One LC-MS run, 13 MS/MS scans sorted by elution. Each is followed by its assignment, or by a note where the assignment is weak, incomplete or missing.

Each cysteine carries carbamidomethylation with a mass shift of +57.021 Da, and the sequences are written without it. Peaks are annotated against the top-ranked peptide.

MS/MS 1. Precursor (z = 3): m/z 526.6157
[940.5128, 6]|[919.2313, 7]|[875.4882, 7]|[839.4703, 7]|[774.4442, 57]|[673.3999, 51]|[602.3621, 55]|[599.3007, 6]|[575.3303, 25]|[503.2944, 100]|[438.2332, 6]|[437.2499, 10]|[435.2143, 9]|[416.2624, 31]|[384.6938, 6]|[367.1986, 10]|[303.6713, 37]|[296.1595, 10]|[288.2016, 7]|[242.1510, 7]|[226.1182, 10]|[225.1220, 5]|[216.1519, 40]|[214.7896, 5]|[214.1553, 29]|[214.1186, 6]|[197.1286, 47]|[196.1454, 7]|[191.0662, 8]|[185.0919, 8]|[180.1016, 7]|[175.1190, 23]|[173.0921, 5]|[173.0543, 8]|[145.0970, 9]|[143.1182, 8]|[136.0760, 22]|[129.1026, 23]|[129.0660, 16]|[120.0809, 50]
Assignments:
175.1190 → y_1
416.2624 → y_4
503.2944 → y_5
602.3621 → y_6
673.3999 → y_7
774.4442 → y_8
875.4882 → y_9
242.1510 → b_2
225.1220 → b_2-17
296.1595 → b_3-17
367.1986 → b_4-17
437.2499 → b_5-18
438.2332 → b_5-17
214.1553 → a_2
145.0970 → int. TA-28
173.0921 → int. TA
214.1186 → int. AAA
First choice: QIAAAM(+15.99)TTTAVSGLAR, probability 99%

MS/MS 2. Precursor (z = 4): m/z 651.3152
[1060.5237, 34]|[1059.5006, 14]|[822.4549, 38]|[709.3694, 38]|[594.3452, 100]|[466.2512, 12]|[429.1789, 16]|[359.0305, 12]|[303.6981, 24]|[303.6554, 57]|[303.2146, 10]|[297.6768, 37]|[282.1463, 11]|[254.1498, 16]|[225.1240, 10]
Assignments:
303.2146 → y_2
594.3452 → y_5
297.6768 → y_5^2
709.3694 → y_6
822.4549 → y_7
282.1463 → b_3-18
429.1789 → b_4-18
First choice: EGLM(+15.99)TTIHAYTGDQM(+15.99)VLDGPHRK, probability 60%

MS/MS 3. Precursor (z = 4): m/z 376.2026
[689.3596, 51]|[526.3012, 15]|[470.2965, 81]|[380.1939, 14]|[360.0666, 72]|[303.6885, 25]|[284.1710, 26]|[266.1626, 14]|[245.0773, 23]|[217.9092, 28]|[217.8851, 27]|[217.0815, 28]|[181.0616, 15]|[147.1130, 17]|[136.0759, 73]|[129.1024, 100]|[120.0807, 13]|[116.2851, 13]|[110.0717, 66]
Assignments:
147.1130 → y_1
284.1710 → y_2
526.3012 → y_4
689.3596 → y_5
470.2965 → b_4
129.1024 → y_1-18
266.1626 → y_2-18
217.0815 → int. DE-28
245.0773 → int. DE
380.1939 → int. ELH
110.0717 → immonium H
136.0759 → immonium Y
First choice: KLLDVDEYELHK, probability 90%

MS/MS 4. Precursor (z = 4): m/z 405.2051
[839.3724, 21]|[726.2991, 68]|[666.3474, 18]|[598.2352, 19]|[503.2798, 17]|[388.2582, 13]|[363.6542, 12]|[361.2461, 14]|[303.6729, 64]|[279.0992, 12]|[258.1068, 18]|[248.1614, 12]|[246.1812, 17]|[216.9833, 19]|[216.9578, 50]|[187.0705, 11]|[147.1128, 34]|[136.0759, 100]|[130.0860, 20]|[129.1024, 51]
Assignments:
147.1128 → y_1
246.1812 → y_2
388.2582 → y_4
503.2798 → y_5
666.3474 → y_6
598.2352 → b_6
726.2991 → b_7
363.6542 → b_7^2
839.3724 → b_8
129.1024 → y_1-18
130.0860 → y_1-17
187.0705 → int. DA
258.1068 → int. DAA
279.0992 → int. YD
136.0759 → immonium Y
First choice: CSAHAAQILYDAAVK, probability 99%

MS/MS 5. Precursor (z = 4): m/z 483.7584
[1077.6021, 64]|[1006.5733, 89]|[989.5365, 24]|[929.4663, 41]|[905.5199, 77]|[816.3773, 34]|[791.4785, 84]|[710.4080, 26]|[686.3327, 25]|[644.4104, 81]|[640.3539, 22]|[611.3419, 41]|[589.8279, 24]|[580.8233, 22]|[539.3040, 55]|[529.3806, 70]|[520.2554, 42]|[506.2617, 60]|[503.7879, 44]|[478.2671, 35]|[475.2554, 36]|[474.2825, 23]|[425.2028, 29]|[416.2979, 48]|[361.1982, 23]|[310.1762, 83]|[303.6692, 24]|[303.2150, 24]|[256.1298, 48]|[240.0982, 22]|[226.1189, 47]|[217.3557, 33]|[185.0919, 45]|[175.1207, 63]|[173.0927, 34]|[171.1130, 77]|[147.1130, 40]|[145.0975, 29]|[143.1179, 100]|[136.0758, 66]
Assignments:
147.1130 → y_1
310.1762 → y_2
425.2028 → y_3
816.3773 → y_6
929.4663 → y_7
506.2617 → b_4
478.2671 → a_4
136.0758 → immonium Y
First choice: KVDYIAANKIEYVDYK, probability 90%
Probably co-isolated: VATTATNFDILKR, charge 3, m/z 483.94; its peaks: b_2 171.1130, y_1 175.1207, y_2 303.2150, y_3 416.2979, y_4 529.3806, y_5 644.4104, y_6 791.4785, y_7 905.5199, y_8 1006.5733, y_9 1077.6021

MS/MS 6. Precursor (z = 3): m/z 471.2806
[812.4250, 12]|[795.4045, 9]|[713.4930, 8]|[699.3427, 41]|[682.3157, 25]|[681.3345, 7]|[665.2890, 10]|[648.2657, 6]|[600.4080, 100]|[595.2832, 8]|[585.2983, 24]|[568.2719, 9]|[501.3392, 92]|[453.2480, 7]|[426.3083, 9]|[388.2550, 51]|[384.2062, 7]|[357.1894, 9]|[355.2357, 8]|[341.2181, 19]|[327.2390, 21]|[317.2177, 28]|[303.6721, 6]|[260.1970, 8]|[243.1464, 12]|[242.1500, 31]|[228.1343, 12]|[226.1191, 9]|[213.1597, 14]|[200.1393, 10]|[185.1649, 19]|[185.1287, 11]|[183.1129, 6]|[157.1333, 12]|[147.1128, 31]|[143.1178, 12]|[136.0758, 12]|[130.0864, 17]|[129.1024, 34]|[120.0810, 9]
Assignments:
147.1128 → y_1
260.1970 → y_2
317.2177 → y_3
388.2550 → y_4
501.3392 → y_5
600.4080 → y_6
713.4930 → y_7
243.1464 → b_2
357.1894 → b_3
585.2983 → b_5
699.3427 → b_6
812.4250 → b_7
129.1024 → y_1-18
130.0864 → y_1-17
226.1191 → b_2-17
453.2480 → b_4-17
568.2719 → b_5-17
681.3345 → b_6-18
682.3157 → b_6-17
795.4045 → b_7-17
157.1333 → int. LA-28
185.1287 → int. LA
185.1649 → int. IV-28
200.1393 → int. NL-28
213.1597 → int. IV
228.1343 → int. NL
242.1500 → int. LAG
341.2181 → int. VLAG
355.2357 → int. LAGI
First choice: NKNLDNIVLAGIK, probability 99%

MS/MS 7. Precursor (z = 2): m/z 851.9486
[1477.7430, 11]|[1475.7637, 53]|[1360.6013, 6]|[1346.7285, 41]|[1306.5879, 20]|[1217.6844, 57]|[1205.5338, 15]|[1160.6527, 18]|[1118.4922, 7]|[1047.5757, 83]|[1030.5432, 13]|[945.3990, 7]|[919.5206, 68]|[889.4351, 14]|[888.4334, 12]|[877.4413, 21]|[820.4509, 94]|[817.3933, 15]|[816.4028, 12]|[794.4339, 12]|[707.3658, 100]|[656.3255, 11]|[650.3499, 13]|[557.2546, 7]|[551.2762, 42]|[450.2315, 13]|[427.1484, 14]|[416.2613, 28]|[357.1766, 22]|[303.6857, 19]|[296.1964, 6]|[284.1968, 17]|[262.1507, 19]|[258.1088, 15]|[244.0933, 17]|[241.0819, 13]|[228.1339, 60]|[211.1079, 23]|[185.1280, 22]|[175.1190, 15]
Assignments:
175.1190 → y_1
262.1507 → y_2
450.2315 → y_4
551.2762 → y_5
650.3499 → y_6
707.3658 → y_7
820.4509 → y_8
919.5206 → y_9
1047.5757 → y_10
1160.6527 → y_11
1217.6844 → y_12
1346.7285 → y_13
1475.7637 → y_14
228.1339 → b_2
357.1766 → b_3
656.3255 → b_6
1030.5432 → y_10-17
211.1079 → b_2-17
258.1088 → int. QE
First choice: VQEEGLQVIGVTTSSR, probability 99%

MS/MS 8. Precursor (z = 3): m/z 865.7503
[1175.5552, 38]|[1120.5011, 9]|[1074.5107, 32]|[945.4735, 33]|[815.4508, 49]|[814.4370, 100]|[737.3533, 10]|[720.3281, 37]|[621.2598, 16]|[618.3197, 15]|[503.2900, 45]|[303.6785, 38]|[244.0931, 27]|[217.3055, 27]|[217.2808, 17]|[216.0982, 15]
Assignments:
503.2900 → y_4
618.3197 → y_5
814.4370 → y_7
945.4735 → y_8
1074.5107 → y_9
1175.5552 → y_10
621.2598 → b_5
720.3281 → b_6
216.0982 → int. NT
244.0931 → int. EN
First choice: SFRDDVKVEENTTEMPVDITNR, probability 90%

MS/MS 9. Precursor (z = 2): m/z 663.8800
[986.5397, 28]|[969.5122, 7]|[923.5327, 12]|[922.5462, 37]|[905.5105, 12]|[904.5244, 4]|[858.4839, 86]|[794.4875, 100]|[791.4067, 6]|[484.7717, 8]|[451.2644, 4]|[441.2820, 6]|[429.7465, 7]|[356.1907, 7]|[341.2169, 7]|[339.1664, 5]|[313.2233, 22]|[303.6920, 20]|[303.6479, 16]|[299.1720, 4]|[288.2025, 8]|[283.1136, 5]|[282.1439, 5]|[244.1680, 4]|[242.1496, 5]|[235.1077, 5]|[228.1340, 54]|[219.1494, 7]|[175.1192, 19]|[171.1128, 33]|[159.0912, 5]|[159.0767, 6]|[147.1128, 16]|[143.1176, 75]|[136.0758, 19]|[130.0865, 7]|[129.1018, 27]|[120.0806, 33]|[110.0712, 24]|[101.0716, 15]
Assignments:
175.1192 → y_1
288.2025 → y_2
858.4839 → y_7
429.7465 → y_7^2
986.5397 → y_8
171.1128 → b_2
228.1340 → b_3
341.2169 → b_4
794.4875 → y_7-64
922.5462 → y_8-64
969.5122 → y_8-17
451.2644 → b_5-18
143.1176 → a_2
313.2233 → a_4
242.1496 → int. IQ
299.1720 → int. GIQ
101.0716 → immonium Q
First choice: GLGIQPNM(+15.99)LVIR, probability 99%

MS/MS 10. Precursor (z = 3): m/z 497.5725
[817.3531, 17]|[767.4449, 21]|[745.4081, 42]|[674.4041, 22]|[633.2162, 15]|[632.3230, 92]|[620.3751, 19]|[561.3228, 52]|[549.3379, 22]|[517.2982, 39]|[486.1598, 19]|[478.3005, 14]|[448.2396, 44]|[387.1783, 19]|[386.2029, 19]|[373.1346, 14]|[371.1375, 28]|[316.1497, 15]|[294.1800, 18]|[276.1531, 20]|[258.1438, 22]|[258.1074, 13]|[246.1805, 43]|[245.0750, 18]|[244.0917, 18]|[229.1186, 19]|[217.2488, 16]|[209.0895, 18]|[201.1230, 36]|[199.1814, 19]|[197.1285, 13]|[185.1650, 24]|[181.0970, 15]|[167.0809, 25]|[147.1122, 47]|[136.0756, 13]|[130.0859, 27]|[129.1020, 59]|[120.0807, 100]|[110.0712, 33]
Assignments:
147.1122 → y_1
276.1531 → y_2
517.2982 → y_4
632.3230 → y_5
745.4081 → y_6
633.2162 → b_5
129.1020 → y_1-18
130.0859 → y_1-17
258.1438 → y_2-18
386.2029 → y_3-18
371.1375 → b_3-18
486.1598 → b_4-18
373.1346 → int. QDE
First choice: EMQDELLDLQEK, probability 99%
Probably co-isolated: DKDLSEELLSDVK, charge 3, m/z 497.59; its peaks: y_2 246.1805, y_4 448.2396, y_5 561.3228, y_6 674.4041, b_7 817.3531

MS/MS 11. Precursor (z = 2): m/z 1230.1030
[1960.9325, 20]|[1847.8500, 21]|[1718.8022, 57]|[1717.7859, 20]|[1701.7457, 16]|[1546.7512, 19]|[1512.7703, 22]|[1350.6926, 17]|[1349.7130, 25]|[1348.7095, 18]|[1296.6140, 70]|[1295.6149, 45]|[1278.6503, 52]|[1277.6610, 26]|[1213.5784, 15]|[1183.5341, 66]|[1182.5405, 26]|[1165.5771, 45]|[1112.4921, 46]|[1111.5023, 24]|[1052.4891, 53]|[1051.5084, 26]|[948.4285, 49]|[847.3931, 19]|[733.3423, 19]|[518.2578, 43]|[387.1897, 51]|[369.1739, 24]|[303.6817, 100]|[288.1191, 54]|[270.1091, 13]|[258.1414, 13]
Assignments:
518.2578 → y_4
733.3423 → y_6
847.3931 → y_7
948.4285 → y_8
1111.5023 → y_9
1182.5405 → y_10
1295.6149 → y_11
1717.7859 → y_15
288.1191 → b_3
387.1897 → b_4
1051.5084 → b_10
1277.6610 → b_12
1348.7095 → b_13
258.1414 → y_2-18
270.1091 → b_3-18
369.1739 → b_4-18
1296.6140 → y_11 13C
1349.7130 → b_13 13C
First choice: GETVLLEGDHILAYTNSQNQEK, probability 99%

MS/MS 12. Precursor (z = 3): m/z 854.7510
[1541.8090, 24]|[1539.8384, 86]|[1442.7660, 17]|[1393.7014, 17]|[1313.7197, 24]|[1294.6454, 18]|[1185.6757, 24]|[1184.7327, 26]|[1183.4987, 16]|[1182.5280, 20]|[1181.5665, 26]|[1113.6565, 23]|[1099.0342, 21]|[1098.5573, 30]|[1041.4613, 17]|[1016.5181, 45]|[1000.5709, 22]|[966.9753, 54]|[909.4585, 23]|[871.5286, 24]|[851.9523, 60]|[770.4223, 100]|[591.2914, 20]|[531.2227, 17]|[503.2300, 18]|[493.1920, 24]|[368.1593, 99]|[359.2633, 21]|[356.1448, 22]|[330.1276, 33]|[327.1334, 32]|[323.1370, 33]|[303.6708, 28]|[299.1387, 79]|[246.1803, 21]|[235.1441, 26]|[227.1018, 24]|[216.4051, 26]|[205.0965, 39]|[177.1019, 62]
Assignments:
246.1803 → y_2
359.2633 → y_3
871.5286 → y_7
1000.5709 → y_8
1113.6565 → y_9
1313.7197 → y_11
1442.7660 → y_12
1539.8384 → y_13
770.4223 → y_13^2
851.9523 → y_14^2
909.4585 → y_15^2
966.9753 → y_16^2
1016.5181 → y_17^2
205.0965 → b_2
368.1593 → b_3
531.2227 → b_4
177.1019 → a_2
503.2300 → a_4
227.1018 → int. PE
299.1387 → int. YY-28
327.1334 → int. YY
330.1276 → int. VDD
356.1448 → int. PEE
493.1920 → int. YVDD
First choice: GFYYVDDYPEEALELRQDLVK, probability 99%

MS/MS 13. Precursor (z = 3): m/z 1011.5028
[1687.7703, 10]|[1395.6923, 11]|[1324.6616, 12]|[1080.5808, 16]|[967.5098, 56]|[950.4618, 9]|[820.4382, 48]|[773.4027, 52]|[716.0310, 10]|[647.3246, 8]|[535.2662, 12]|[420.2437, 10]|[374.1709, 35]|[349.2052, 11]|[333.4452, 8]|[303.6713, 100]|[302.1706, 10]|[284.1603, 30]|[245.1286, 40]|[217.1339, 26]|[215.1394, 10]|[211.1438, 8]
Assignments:
349.2052 → y_3
420.2437 → y_4
535.2662 → y_5
820.4382 → y_8
967.5098 → y_9
1080.5808 → y_10
1324.6616 → y_12
1395.6923 → y_13
302.1706 → b_3
284.1603 → b_3-18
215.1394 → int. TI
217.1339 → int. IM-28
245.1286 → int. IM
First choice: STIMNVLTDNKQYEADELFATLDATTK, probability 90%

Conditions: Organism(s): Streptococcus mutans serotype C. Sample details: material: cytoplasmic membrane; medium: Terleckyj defined medium; genotype: wild type. Protein digestion was performed with trypsin. Instrument | Q Exactive HF.